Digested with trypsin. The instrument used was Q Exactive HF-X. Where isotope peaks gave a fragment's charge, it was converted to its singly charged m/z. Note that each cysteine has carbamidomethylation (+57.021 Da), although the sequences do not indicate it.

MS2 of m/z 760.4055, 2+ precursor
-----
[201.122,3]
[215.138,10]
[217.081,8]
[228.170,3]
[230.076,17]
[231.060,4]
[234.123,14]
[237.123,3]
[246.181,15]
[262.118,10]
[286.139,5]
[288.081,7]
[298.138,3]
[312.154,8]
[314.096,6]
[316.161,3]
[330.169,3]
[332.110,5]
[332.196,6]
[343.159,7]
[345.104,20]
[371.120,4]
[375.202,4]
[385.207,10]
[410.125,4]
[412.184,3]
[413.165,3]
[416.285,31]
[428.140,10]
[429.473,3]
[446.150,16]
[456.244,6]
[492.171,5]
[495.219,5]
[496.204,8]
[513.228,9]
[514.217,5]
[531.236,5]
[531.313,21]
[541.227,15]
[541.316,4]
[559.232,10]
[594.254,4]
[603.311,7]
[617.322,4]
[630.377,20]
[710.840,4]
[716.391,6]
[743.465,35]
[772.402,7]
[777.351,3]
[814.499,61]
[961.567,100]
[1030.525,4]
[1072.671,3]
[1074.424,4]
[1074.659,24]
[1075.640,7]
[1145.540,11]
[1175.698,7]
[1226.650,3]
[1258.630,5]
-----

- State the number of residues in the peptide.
  It contains 15 residues.

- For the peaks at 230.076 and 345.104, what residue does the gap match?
  The gap comes to 115.028. The residue that fits is aspartate (D), residue mass 115.027.

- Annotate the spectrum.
  961.567 y9, 814.499 y8, 743.465 y7, 416.285 y4, 1074.659 y10, 531.313 y5, 630.377 y6, 345.104 b4, 230.076 b3, 446.150 b5, 246.181 y2, 541.227 b6-H2O, 428.140 b5-H2O, 385.207 LVDG internal, 559.232 b6, 215.138 TL internal, 217.081 DT internal, 288.081 GDD internal, 1175.698 y11, 314.096 DDT-H2O internal, 332.196 LFA internal, 286.139 DGI internal, 332.110 DDT internal, 531.236 a6, 231.060 DD internal, 228.170 y2-H2O

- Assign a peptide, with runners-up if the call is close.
  GGDDTLFALVDGIVK
P(correct): 99%

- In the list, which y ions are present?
  y2, y4, y5, y6, y7, y8, y9, y10 and y11.

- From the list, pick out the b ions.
  b3, b4, b5 and b6.

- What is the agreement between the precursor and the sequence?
  The m/z should be 760.4038 in theory, so the error is +2.3 ppm.

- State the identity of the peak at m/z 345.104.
  m/z 345.104 is assigned as b4, that is, the first 4 residues (GGDD), charge 1+.